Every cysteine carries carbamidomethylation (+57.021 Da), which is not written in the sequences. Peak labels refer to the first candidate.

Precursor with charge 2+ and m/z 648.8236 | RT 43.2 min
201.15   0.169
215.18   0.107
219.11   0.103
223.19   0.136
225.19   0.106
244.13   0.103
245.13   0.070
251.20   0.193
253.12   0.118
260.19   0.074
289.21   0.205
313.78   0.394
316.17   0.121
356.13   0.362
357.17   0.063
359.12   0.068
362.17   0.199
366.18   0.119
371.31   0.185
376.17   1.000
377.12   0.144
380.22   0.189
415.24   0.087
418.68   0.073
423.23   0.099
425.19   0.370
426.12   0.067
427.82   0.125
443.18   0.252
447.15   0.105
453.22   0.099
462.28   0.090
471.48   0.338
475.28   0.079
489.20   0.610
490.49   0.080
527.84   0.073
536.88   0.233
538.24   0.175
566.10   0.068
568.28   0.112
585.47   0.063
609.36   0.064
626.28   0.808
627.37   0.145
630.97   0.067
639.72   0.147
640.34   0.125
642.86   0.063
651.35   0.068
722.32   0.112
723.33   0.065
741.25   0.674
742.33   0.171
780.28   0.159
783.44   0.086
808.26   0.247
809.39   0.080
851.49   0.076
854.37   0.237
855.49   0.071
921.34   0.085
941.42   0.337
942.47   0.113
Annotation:
289.21  y3 +GGR
376.17  y4 +S
489.20  y5 +I
626.28  y6 +H
313.78  y6²⁺
741.25  y7 +D
371.31  y7²⁺
854.37  y8 +L
427.82  y8²⁺
941.42  y9 +S
471.48  y9²⁺
536.88  y10²⁺ +M
225.19  b2 +(pyro)-QL
356.13  b3 +M
443.18  b4 +S
808.26  b7 +LDH
921.34  b8 +I
359.12  y4-NH3
609.36  y6-NH3
418.68  y8-H2O²⁺
527.84  y10-H2O²⁺
425.19  b4-H2O
538.24  b5-H2O
415.24  a4
780.28  a7
639.72  precursor-H2O²⁺
357.17  b3 13C
377.12  y4 13C
627.37  y6 13C
742.33  y7 13C
809.39  b7 13C
855.49  y8 13C
942.47  y9 13C
Top hit: (pyro)-QLMSLDHISGGR, probability 0.99
Elemental formula: C54H89N17O18S
Theoretical neutral mass: 1295.6292 Da
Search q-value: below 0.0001
From protein: N-acetyl-S-alkylcysteine sulfoxide monooxygenase (cmoJ, O34974)
Location: 109-120
Precursor neutral mass: 1295.633 Da
Residues whose order the peaks leave open: Q1-L2, G10-R12

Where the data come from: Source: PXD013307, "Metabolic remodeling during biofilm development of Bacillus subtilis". Sample: Bacillus subtilis subsp. subtilis NCIB 3610 = ATCC 6051 = DSM 10. Sample conditions: strain: NCIB 3610; material: pellicle biofilm cells; time: 32 h. Cleavage enzyme: trypsin. Fragmentation = HCD. Fragment tolerance: 0.5 m/z.